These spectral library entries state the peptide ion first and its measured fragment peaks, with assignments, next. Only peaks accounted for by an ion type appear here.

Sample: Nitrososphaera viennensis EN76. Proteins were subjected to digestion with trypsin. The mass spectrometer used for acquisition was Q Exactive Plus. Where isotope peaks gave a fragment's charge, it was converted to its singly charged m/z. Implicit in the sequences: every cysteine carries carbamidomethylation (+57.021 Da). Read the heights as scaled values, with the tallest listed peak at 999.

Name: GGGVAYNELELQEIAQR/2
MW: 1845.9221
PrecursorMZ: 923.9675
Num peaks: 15
175.119 185 y1
243.145 508 a4
271.139 178 b4
314.181 473 a5
342.176 112 b5
374.213 473 y3
487.298 295 y4
744.398 269 y6
857.479 400 y7
986.528 677 y8
1099.613 670 y9
1228.654 561 y10
1342.700 999 y11
1505.752 445 y12
1576.807 113 y13
Certainty: 99%